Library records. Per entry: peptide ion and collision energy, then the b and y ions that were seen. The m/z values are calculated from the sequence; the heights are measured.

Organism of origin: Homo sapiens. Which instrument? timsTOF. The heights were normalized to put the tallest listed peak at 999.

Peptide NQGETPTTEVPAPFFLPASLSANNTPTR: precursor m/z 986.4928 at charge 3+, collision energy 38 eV
[243.109,714] "b2"
[373.219,880] "y3"
[429.173,444] "b4"
[530.221,975] "b5"
[614.818,999] "y12^2+"
[627.273,325] "b6"
[671.360,595] "y13^2+"
[702.353,159] "y6"
[728.321,587] "b7"
[773.390,745] "y7"
[829.369,619] "b8"
[860.422,642] "y8"
[866.954,270] "y16^2+"
[950.999,809] "y18^2+"
[958.411,389] "b9"
[1057.480,270] "b10"
[1060.538,166] "y10"
[1131.575,468] "y11"
[1214.629,682] "y23^2+"
[1225.570,341] "b12"
[1228.628,595] "y12"
[1341.712,396] "y13"

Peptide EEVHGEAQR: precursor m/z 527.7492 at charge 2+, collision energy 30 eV
[259.092,454] "b2"
[495.220,534] "b4"
[503.257,840] "y4"
[552.241,443] "b5"
[560.279,999] "y5"
[697.338,454] "y6"
[796.406,840] "y7"

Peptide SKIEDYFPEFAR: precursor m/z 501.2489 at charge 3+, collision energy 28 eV
[246.156,590] "y2"
[310.164,714] "y5^2+"
[329.218,528] "b3"
[393.224,430] "y3"
[458.261,419] "b4"
[522.267,766] "y4"
[555.261,212] "b9^2+"
[573.288,450] "b5"
[619.320,999] "y5"
[736.351,492] "b6"
[766.388,47] "y6"
[883.420,228] "b7"